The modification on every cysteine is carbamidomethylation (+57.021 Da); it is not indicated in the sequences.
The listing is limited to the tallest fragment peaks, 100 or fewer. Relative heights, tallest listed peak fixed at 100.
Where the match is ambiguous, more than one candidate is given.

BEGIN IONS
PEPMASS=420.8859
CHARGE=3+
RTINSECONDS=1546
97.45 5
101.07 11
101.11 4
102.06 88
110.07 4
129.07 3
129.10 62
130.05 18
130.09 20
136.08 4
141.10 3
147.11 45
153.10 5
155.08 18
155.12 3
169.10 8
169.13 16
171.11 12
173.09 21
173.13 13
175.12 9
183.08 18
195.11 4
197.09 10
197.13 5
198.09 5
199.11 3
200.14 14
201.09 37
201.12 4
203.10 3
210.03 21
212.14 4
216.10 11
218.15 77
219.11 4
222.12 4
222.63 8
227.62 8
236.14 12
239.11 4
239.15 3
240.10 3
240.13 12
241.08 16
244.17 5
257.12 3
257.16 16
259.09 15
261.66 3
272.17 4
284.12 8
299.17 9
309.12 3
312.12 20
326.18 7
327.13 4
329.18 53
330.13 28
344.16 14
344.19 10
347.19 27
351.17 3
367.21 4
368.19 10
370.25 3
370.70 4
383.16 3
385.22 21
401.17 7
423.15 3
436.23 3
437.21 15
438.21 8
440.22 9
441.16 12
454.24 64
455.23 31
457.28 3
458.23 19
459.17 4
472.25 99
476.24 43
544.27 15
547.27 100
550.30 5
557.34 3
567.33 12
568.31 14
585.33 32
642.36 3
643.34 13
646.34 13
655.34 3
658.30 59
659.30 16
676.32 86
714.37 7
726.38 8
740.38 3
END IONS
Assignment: KQQSLEAEEAK 0.99
Formula: C52H89N15O21
Theoretical neutral mass: 1259.6357 Da
Precursor mass error: +0.1 ppm
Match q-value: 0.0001
Species: Mus musculus
Fragment ions:
- immonium Q, 101.07
- a1, 101.11
- immonium E, 102.06
- y1-H2O, 129.10
- y1-NH3, 130.09
- y1, 147.11
- int(EA-CO), 173.09
- int(EA-H2O), 183.08
- int(QS-H2O), 198.09
- y2-H2O, 200.14
- int(EA), 201.09
- y2-NH3, 201.12
- int(QS), 216.10
- y2, 218.15
- b4-H2O^2+, 227.62
- b2-H2O, 239.15
- b2-NH3, 240.13
- int(EE-H2O), 241.08
- int(QQ), 257.12
- b2, 257.16
- int(EE), 259.09
- int(EAE-H2O), 312.12
- y3-H2O, 329.18
- int(EAE), 330.13
- int(QQS), 344.16
- y3, 347.19
- b3-H2O, 367.21
- b3-NH3, 368.19
- b3, 385.22
- int(AEEA), 401.17
- b4-H2O, 454.24
- b4-NH3, 455.23
- y4-H2O, 458.23
- int(EAEE), 459.17
- b4, 472.25
- y4, 476.24
- y5, 547.27
- a5, 557.34
- b5-H2O, 567.33
- b5-NH3, 568.31
- b5, 585.33
- y6-H2O, 658.30
- y6, 676.32

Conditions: Origin (species): Mus musculus. For digestion, trypsin was used. Instrument = Q Exactive Plus; fragmentation = HCD.